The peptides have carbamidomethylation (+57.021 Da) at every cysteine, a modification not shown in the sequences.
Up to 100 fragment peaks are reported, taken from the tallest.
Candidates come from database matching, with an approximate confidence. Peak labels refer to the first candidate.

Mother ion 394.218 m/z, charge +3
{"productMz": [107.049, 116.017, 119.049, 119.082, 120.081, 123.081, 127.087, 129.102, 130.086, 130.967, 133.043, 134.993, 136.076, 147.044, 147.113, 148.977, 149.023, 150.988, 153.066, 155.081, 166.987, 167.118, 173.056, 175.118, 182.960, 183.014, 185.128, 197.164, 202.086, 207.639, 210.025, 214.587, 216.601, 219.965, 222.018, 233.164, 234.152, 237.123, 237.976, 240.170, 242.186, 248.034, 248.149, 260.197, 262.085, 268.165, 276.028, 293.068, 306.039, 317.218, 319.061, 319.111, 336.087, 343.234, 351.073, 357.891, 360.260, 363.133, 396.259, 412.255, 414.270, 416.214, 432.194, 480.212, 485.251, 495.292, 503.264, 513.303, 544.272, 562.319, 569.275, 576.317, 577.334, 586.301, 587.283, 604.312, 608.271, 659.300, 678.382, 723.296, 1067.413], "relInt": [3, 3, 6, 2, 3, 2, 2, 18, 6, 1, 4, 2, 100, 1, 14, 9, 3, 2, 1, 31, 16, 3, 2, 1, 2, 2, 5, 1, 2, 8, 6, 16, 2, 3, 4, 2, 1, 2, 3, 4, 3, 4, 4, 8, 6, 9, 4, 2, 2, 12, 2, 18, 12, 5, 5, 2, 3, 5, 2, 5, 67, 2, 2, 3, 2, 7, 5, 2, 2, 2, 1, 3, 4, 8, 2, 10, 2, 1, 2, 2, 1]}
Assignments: 147.113 -> y1; 260.197 -> y2; 317.218 -> y3; 414.270 -> y4; 207.639 -> y4²⁺; 577.334 -> y5; 678.382 -> y6; 242.186 -> b2; 343.234 -> b3; 503.264 -> b4; 604.312 -> b5; 129.102 -> y1-H2O; 130.086 -> y1-NH3; 396.259 -> y4-H2O; 485.251 -> b4-H2O; 586.301 -> b5-H2O; 587.283 -> b5-NH3; 576.317 -> a5; 127.087 -> internal PG-CO; 155.081 -> internal PG; 262.085 -> internal TC; 268.165 -> internal PGI; 363.133 -> internal TCT; 133.043 -> immonium C(cam); 136.076 -> immonium Y
First choice: KLTCTYPGIK
Match probability: 0.99
Modifications: only the fixed ones; Theoretical neutral mass: 1179.6322 Da; Bonds covered: 8 of 9; Taxon: Synechocystis sp.; Observed mass: 1179.632 Da; Stretches of unproven order: K1-L2

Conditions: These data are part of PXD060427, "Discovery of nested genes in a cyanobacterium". The sample was taken from Synechocystis sp. PCC 6803. High-density culture, rhamnose induction 24 h, bead lysis, DDM solubilisation, anti-FLAG M2 co-IP, FLAG peptide elution; Lys-C/trypsin digestion, StageTip cleanup; EASY-nLC 1200 C18 36 min gradient, Q Exactive HF DDA top7 HCD. Experimental condition: strain: PCC 6803; material: cells; genotype: wild type with plasmid pVZ322S expressing Slr1079-3xFLAG; treatment: bait: Slr1079-3xFLAG; time: 24 h after rhamnose induction; medium: CD medium (high-density cultivation); extract: anti-FLAG co-immunoprecipitation eluate. Proteolytic enzyme: trypsin. Spectra from Q Exactive HF. Fragments with a clear isotope pattern were recalculated as singly charged ions.